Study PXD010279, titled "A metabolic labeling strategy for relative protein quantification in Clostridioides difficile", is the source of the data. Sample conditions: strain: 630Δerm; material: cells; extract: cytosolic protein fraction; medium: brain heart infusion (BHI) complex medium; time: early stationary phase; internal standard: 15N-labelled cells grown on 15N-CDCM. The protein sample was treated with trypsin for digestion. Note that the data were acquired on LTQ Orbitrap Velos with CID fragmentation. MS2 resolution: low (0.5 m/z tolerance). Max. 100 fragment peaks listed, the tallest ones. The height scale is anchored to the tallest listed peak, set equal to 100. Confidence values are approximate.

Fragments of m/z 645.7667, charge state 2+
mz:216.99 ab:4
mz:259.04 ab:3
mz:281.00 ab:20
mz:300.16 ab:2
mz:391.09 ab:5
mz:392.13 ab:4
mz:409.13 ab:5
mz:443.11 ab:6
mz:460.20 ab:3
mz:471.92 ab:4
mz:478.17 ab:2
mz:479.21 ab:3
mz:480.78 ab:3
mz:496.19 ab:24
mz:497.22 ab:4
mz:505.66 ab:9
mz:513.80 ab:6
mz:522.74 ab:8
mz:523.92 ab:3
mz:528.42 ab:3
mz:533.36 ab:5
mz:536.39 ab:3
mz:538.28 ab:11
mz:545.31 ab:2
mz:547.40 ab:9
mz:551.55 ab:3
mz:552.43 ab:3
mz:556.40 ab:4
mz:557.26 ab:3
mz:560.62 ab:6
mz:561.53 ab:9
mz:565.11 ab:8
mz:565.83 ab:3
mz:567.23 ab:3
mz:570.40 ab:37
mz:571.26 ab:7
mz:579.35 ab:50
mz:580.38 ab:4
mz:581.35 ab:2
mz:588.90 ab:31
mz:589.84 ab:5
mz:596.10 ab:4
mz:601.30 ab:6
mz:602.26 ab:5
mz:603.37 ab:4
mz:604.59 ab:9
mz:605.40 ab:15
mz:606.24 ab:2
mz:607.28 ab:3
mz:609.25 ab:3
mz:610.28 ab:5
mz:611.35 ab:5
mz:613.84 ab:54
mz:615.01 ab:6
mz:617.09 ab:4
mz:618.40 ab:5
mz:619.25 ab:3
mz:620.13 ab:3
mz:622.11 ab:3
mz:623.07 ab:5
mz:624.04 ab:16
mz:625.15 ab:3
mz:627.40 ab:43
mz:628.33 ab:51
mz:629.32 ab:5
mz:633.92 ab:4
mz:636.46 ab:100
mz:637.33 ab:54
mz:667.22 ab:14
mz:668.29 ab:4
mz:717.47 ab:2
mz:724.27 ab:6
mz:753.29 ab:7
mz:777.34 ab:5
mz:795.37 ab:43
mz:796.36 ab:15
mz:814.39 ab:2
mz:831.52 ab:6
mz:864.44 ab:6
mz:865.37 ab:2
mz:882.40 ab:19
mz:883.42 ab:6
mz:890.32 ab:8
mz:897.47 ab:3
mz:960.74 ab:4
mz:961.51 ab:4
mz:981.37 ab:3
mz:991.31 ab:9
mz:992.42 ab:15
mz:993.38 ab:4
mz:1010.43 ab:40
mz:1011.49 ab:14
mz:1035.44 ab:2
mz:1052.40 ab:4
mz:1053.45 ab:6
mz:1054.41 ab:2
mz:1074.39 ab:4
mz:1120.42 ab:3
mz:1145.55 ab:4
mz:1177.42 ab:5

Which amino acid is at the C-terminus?
The residue is aspartate (D).

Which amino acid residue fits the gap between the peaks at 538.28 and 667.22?
Measured gap 128.94 versus residue mass 129.04: a match to glutamate (E).

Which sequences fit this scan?
IGETHEGASQM(+15.99)D, confident

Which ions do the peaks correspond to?
281.00 (y_2); 409.13 (y_3); 496.19 (y_4); 567.23 (y_5); 624.04 (y_6); 753.29 (y_7); 890.32 (y_8); 991.31 (y_9); 1120.42 (y_10); 1177.42 (y_11); 300.16 (b_3); 538.28 (b_5); 667.22 (b_6); 724.27 (b_7); 795.37 (b_8); 882.40 (b_9); 1010.43 (b_10); 505.66 (b_10 2+); 579.35 (b_11 2+); 391.09 (y_3-H2O); 478.17 (y_4-H2O); 777.34 (b_8-H2O); 864.44 (b_9-H2O); 992.42 (b_10-H2O); 636.46 (p-H2O 2+); 497.22 (y_4 13C); 625.15 (y_6 13C); 668.29 (b_6 13C); 796.36 (b_8 13C); 865.37 (b_9-H2O 13C); 883.42 (b_9 13C); 1011.49 (b_10 13C)